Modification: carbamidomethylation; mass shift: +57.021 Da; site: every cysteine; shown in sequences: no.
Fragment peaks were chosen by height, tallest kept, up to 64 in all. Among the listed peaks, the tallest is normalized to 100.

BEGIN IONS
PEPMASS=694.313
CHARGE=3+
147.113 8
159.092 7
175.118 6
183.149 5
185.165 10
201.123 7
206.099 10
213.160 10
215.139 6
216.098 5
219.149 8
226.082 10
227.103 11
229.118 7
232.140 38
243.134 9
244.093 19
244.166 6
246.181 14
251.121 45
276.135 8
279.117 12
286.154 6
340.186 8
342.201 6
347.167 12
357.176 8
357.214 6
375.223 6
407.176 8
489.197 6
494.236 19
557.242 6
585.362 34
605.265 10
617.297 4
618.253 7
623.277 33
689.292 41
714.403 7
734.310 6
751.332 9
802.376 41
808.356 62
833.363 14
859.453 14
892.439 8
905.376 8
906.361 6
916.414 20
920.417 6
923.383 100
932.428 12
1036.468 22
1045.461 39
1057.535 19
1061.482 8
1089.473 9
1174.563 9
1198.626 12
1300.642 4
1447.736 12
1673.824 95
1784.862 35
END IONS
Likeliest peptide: KNMEDAINELDGQEFDGR [very strong, 99%]
Mods: none | Bonds covered: 13 of 17 | Source protein: Serine/arginine-rich splicing factor 2 (NEMVEDRAFT_v1g172093, A7SMB0) | Residues whose order the peaks leave open: K1-D5
Labelled peaks: 175.118 y1, 201.123 internal-LD-CO, 215.139 internal-EL-CO, 216.098 internal-NE-CO, 226.082 internal-NE-H2O, 229.118 internal-LD, 232.140 y2, 243.134 internal-EL, 244.093 internal-NE, 347.167 y3, 357.176 internal-INE, 494.236 y4, 605.265 y5-H2O, 618.253 b5, 623.277 y5, 689.292 b6, 734.310 y6-NH3, 751.332 y6, 802.376 b7, 808.356 y7, 905.376 y8-H2O, 906.361 y8-NH3, 916.414 b8, 923.383 y8, 1036.468 y9, 1045.461 b9

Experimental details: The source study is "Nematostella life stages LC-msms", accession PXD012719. This sample is of Nematostella vectensis origin. Enzyme used for proteolysis: trypsin. The peptides were measured on Q Exactive. Charge deconvolution was applied to those fragments whose charge was readable.